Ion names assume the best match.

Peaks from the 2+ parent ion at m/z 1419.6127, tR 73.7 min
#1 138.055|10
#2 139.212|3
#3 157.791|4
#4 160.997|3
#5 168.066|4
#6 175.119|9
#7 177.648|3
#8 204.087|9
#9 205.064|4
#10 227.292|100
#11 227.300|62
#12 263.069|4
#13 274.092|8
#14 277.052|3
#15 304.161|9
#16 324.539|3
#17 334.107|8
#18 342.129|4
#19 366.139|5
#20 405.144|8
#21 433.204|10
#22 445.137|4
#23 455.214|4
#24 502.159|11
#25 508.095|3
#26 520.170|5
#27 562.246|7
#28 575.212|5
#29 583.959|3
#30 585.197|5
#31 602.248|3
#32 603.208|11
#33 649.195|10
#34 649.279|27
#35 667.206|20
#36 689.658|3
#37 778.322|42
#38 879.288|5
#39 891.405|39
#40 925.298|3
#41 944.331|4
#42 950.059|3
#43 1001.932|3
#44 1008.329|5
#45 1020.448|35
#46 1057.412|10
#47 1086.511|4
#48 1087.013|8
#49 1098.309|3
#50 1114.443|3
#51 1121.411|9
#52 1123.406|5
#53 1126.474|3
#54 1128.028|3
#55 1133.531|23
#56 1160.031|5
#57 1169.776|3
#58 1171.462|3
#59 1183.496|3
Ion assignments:
y1 175.119
y2 304.161
y3 433.204
y4 562.246
y5 649.279
y6 778.322
y7 891.405
y8 1020.448
y9 1133.531
y18^2+ 1086.511
y19^2+ 1160.031
b2 205.064
b3 334.107
b4 405.144
b5 520.170
b6 667.206
b8 879.288
b9 1008.329
b10 1121.411
y19-CH4SO^2+ 1128.028
b5-H2O 502.159
b6-CH4SO 603.208
b6-H2O 649.195
b9-CH4SO 944.331
b10-CH4SO 1057.412
b11-CH4SO 1171.462
internal DM[Oxidation] 263.069
internal PDE 342.129
internal PDEI 455.214
y18^2+ iso1 1087.013
Possible identities:
  GM[Oxidation]EADM[Oxidation]PDEINIDELLELESEEER (99%)
Mods: oxidation on M2 and oxidation on M6; Calculated mass: 2837.2107 Da; Cleavages seen: 17 of 23; Source protein: Protein phosphatase 1 regulatory subunit 14A (PPP1R14A, Q96A00); Position in protein: 66-89; Order not fixed by the main ion series: G1-M2, P7-D8, N11-L15

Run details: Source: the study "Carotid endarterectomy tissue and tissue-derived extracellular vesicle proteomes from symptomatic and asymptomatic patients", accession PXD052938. The origin of the sample is Homo sapiens. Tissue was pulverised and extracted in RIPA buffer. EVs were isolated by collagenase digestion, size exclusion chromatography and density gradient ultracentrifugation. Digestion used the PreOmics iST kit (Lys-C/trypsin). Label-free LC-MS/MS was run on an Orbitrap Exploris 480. Digest: trypsin. Instrument: Orbitrap Exploris 480; fragmentation: HCD.